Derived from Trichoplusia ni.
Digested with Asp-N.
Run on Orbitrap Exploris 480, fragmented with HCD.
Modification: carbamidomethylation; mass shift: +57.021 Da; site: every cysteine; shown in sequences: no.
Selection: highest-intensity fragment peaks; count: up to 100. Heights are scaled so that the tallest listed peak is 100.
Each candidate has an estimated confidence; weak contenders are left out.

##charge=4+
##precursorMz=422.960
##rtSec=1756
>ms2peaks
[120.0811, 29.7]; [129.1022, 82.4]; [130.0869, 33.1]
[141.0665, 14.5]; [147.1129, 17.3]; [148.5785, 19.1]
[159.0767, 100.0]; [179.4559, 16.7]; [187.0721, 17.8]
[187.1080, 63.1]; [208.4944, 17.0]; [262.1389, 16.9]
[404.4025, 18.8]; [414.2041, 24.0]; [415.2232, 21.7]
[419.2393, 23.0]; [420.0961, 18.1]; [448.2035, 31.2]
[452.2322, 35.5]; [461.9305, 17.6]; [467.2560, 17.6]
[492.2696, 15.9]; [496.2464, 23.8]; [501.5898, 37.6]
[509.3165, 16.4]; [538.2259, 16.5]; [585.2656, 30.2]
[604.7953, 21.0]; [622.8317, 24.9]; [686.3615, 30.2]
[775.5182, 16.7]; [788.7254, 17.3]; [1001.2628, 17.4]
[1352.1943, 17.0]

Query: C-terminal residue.
The residue is lysine (K).

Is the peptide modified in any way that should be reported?
No, none.

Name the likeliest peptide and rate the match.
DAMQFRKQVHGEDK
P(correct): 99%
Next best: none

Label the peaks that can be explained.
159.08 a2+ | 129.10 y1-H2O+ | 501.59 y12+++ | 130.09 y1-NH3+ | 448.20 y4+ | 585.27 y5+ | 686.36 y11++ | 120.08 imm(F) | 415.22 y10+++ | 187.07 b2+ | 147.11 y1+ | 262.14 y2+

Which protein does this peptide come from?
Bromodomain-containing protein 1 (LOC113503139, A0A7E5WJ92), residues 1240 to 1253.

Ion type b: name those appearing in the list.
b2.